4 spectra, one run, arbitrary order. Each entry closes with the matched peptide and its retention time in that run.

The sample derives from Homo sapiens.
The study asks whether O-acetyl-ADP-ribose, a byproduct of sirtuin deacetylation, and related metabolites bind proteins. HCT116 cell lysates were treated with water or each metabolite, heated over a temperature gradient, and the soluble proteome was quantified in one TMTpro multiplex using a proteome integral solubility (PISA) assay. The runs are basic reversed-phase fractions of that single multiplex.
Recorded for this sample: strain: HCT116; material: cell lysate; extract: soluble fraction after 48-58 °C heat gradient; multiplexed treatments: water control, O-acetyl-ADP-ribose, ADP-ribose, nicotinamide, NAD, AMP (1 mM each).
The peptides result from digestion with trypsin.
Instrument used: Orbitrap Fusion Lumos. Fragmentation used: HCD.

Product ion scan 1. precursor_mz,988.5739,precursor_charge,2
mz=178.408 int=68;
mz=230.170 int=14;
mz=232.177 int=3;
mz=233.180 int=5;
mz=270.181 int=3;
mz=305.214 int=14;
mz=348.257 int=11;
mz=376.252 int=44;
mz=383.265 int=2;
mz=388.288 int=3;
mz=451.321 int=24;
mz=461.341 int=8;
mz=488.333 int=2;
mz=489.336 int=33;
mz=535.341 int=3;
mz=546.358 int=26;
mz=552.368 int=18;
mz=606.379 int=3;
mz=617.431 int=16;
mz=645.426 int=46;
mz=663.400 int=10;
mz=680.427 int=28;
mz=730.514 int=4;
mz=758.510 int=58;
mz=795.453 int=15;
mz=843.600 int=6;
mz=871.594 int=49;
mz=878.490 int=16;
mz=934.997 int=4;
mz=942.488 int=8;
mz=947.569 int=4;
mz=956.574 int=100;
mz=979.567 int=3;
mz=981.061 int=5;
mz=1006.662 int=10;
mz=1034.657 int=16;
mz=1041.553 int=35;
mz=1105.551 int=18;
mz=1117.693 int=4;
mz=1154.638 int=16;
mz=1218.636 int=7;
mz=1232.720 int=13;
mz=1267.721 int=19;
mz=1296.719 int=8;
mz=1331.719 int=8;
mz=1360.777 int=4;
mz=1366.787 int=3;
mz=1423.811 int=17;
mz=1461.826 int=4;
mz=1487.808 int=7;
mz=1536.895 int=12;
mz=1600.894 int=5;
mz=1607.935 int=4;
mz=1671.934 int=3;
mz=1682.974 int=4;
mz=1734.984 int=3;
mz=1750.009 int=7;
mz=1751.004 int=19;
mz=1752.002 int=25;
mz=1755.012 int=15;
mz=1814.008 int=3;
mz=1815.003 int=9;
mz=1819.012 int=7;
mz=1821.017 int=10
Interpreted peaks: y1+ 451.321 | y2+ 552.368 | y3+ 680.427 | y4+ 795.453 | y5+ 942.488 | y6+ 1105.551 | y7+ 1218.636 | y8+ 1331.719 | y10+ 1487.808 | y11+ 1600.894 | b1+ 376.252 | b2+ 489.336 | b3+ 546.358 | b4+ 645.426 | b5+ 758.510 | b6+ 871.594 | b7+ 1034.657 | b9+ 1296.719 | y2-NH3+ 535.341 | y3-NH3+ 663.400 | y5-CH4SO+ 878.490 | y6-CH4SO+ 1041.553 | y7-CH4SO+ 1154.638 | y8-CH4SO+ 1267.721 | y9-CH4SO+ 1366.787 | y10-CH4SO+ 1423.811 | y11-CH4SO+ 1536.895 | b8-CH4SO+ 1117.693 | b9-CH4SO+ 1232.720 | b10-CH4SO+ 1360.777 | b11-CH4SO+ 1461.826 | a1+ 348.257 | a2+ 461.341 | a4+ 617.431 | a5+ 730.514 | a6+ 843.600 | a7+ 1006.662 | parent-CH4SO++ 956.574 | parent-H2O++ 979.567 | internal-IGV 270.181 | internal-IGVL 383.265 | cleaved tag 305.214
Leading candidate: (tmtpro)-AIGVLIYM(ox)DQTK(tmtpro) (confidence 0.99)
RT (min): 65.0

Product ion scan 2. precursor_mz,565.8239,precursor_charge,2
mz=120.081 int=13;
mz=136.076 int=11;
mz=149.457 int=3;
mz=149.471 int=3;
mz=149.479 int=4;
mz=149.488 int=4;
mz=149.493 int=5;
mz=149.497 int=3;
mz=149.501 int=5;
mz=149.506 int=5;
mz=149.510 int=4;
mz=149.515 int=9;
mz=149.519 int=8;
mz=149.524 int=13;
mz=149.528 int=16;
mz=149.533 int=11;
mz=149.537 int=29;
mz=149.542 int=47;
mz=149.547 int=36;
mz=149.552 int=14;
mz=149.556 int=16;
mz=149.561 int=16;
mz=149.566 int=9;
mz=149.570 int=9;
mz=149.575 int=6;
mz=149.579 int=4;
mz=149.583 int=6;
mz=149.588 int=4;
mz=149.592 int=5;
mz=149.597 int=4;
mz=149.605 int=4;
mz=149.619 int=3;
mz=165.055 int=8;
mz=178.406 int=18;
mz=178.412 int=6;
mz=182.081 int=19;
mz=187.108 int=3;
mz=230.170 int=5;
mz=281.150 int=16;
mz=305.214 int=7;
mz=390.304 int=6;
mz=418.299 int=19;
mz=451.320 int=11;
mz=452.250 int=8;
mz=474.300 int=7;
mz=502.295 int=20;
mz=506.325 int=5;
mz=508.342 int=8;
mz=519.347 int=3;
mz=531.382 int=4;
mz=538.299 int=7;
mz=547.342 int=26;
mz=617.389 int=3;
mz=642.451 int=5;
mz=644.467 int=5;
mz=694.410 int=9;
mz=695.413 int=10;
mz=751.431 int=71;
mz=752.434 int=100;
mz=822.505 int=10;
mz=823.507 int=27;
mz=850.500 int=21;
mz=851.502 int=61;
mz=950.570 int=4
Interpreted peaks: y1+ 182.081 | y2+ 281.150 | b1+ 418.299 | b2+ 547.342 | b3+ 694.410 | b4+ 751.431 | b5+ 850.500 | a1+ 390.304 | a2+ 519.347 | a5+ 822.505 | immonium F 120.081 | immonium Y 136.076 | cleaved tag 305.214
Leading candidate: (tmtpro)-IEFGVVY (confidence 0.99)
RT (min): 79.0

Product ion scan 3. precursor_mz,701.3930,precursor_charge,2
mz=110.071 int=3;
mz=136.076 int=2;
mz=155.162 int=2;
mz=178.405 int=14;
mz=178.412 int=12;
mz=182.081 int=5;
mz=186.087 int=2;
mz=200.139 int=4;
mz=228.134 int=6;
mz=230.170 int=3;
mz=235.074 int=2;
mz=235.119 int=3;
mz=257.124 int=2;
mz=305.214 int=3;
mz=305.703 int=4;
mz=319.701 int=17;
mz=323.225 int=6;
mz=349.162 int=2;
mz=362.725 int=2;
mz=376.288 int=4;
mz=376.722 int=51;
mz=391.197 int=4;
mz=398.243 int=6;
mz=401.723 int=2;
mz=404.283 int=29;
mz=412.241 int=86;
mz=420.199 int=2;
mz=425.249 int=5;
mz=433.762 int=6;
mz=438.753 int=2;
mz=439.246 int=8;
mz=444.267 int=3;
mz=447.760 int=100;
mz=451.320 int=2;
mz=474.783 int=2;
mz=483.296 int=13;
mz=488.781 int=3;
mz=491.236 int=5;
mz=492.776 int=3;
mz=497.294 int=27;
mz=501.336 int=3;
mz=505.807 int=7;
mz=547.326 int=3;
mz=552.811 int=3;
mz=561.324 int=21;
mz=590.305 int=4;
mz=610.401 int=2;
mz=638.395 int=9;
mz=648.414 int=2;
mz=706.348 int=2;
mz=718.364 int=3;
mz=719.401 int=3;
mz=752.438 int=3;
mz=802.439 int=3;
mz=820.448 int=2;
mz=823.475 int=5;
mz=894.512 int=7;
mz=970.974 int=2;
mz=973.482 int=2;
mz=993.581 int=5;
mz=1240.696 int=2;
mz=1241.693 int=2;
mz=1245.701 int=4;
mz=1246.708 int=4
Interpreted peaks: y1+ 182.081 | b1+ 404.283 | b2+ 501.336 | b3+ 638.395 | b4+ 752.438 | b5+ 823.475 | b5++ 412.241 | b6+ 894.512 | b6++ 447.760 | b7+ 993.581 | b7++ 497.294 | b8++ 561.324 | y3-H2O+ 391.197 | b6-H2O++ 438.753 | b6-NH3++ 439.246 | b7-NH3++ 488.781 | b8-NH3++ 552.811 | a1+ 376.288 | a3+ 610.401 | internal-NA 186.087 | internal-VQ-CO 200.139 | internal-VQ 228.134 | internal-PH 235.119 | internal-NAA 257.124 | internal-PHN 349.162 | internal-PHNA 420.199 | internal-PHNAA 491.236 | internal-PHNAAV 590.305 | immonium H 110.071 | immonium Y 136.076 | cleaved tag 305.214
Leading candidate: (tmtpro)-VPHNAAVQVY (confidence 0.99)
RT (min): 20.8

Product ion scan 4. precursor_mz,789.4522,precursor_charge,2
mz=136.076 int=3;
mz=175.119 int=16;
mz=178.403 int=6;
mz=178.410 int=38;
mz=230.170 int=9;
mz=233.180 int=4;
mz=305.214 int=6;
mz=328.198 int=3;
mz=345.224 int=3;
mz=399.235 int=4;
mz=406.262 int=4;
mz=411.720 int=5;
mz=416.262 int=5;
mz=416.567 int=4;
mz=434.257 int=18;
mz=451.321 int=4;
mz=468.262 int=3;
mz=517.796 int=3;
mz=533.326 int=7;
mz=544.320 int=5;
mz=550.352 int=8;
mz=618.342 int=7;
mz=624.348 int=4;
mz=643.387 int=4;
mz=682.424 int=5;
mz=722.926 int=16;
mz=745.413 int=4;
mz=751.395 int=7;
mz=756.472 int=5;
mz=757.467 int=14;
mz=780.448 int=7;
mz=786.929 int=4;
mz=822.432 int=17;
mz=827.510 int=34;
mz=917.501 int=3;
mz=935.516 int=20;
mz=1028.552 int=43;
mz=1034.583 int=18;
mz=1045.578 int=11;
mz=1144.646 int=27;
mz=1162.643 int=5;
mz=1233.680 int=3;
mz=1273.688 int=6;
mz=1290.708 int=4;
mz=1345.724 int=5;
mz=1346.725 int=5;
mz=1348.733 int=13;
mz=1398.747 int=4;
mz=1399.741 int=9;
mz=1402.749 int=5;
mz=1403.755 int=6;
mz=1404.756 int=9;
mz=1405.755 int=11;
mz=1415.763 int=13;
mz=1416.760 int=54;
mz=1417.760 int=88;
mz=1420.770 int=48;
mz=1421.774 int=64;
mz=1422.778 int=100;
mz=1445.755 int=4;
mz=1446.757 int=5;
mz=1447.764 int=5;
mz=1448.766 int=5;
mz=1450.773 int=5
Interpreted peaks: y1+ 175.119 | y3+ 345.224 | y4+ 416.262 | y5+ 544.320 | y6+ 643.387 | y7+ 756.472 | y8+ 827.510 | y9+ 1045.578 | y10+ 1144.646 | b1+ 434.257 | b2+ 533.326 | b3+ 751.395 | b4+ 822.432 | b5+ 935.516 | b6+ 1034.583 | b7+ 1162.643 | b8+ 1233.680 | b9+ 1290.708 | y3-NH3+ 328.198 | y4-NH3+ 399.235 | y9-NH3+ 1028.552 | b5-H2O+ 917.501 | a1+ 406.262 | parent-H2O++ 780.448 | cleaved tag 305.214
Leading candidate: (tmtpro)-EVW(diox)ALVQAGIR (confidence 0.90)
RT (min): 65.5